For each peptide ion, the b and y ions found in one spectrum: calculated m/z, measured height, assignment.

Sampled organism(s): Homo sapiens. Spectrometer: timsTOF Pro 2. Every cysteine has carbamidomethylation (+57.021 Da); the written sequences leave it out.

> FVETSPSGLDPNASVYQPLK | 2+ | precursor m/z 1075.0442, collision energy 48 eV
BEGIN PEAKS
1585.822; 47 y15
1488.769; 33 y14
1315.616; 49 b13
1231.632; 21 y11
1130.536; 18 b11
1116.605; 51 y10
1033.484; 100 b10
918.457; 58 b9
834.472; 42 y7
748.351; 38 b7
747.440; 88 y6
648.372; 39 y5
564.266; 43 b5
485.308; 93 y4
477.234; 87 b4
376.187; 71 b3
357.250; 88 y3
260.197; 61 y2
247.144; 22 b2
END PEAKS

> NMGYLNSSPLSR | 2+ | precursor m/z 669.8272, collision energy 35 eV
BEGIN PEAKS
1164.535; 39 b11
1093.564; 43 y10
1077.503; 48 b10
1036.542; 33 y9
873.479; 100 y8
760.395; 94 y7
472.288; 46 y4
246.091; 84 b2
END PEAKS

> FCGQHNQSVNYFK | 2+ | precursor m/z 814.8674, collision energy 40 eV
BEGIN PEAKS
1335.553; 25 b11
999.489; 38 y8
872.347; 29 b7
757.388; 44 y6
744.288; 60 b6
670.356; 48 y5
630.245; 84 b5
571.287; 100 y4
457.245; 30 y3
365.128; 63 b3
294.181; 72 y2
END PEAKS

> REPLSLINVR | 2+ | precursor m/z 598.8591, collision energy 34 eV
BEGIN PEAKS
1040.610; 28 y9
1022.599; 63 b9
923.531; 45 b8
911.567; 68 y8
814.515; 34 y7
809.488; 32 b7
701.430; 83 y6
696.404; 100 b6
614.398; 50 y5
583.320; 44 b5
501.314; 46 y4
383.204; 28 b3
286.151; 33 b2
274.187; 48 y2
END PEAKS

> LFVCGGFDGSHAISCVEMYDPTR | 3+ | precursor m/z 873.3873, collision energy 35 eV
BEGIN PEAKS
1370.608; 18 y11
1253.035; 20 y22++
1248.547; 30 b12
1179.501; 42 y21++
1170.492; 18 y9
1129.967; 17 y20++
1065.958; 58 b19++
1049.952; 100 y19++
1021.441; 49 y18++
1010.461; 56 y8
992.930; 37 y17++
984.426; 47 b18++
918.906; 41 b17++
911.393; 24 y7
896.397; 29 b8
861.882; 53 y15++
833.372; 82 y14++
782.350; 20 y6
681.319; 44 b13++
651.310; 47 y5
577.280; 39 b5
520.259; 29 b4
488.246; 48 y4
373.219; 52 y3
360.228; 48 b3
261.160; 61 b2
END PEAKS

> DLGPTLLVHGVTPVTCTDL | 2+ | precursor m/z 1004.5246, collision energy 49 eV
BEGIN PEAKS
1399.794; 31 b14
1203.673; 43 b12
1003.557; 44 b10
946.536; 51 b9
906.424; 30 y8
809.477; 81 b8
805.376; 95 y7
710.408; 43 b7
609.255; 61 y5
508.207; 100 y4
END PEAKS

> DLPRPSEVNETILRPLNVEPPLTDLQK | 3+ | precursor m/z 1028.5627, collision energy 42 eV
BEGIN PEAKS
1405.258; 70 b25++
1348.716; 47 b24++
1087.084; 77 b19++
911.520; 33 y8
810.939; 81 b14++
503.282; 100 y4
388.255; 49 y3
END PEAKS

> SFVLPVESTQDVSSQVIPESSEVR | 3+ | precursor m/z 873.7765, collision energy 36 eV
BEGIN PEAKS
1302.658; 35 b12
1230.632; 10 y11
1203.589; 21 b11
1143.600; 47 y10
1088.562; 44 b10
1087.035; 45 y20++
1015.542; 100 y9
988.974; 26 y18++
916.473; 61 y8
803.389; 72 y7
772.424; 29 b7
766.384; 44 y14++
706.337; 30 y6
659.336; 26 y12++
615.820; 47 y11++
577.294; 50 y5
572.304; 26 y10++
490.262; 46 y4
458.740; 56 y8++
447.260; 45 b4
402.198; 53 y7++
334.176; 48 b3
END PEAKS

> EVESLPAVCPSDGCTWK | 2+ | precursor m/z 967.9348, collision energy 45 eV
BEGIN PEAKS
1377.593; 41 y12
1280.540; 8 y11
1209.503; 4 y10
1110.434; 76 y9
985.466; 41 b9
950.404; 48 y8
853.351; 21 y7
825.435; 26 b8
766.319; 47 y6
726.367; 44 b7
655.330; 29 b6
651.292; 56 y5
558.277; 100 b5
445.193; 23 b4
END PEAKS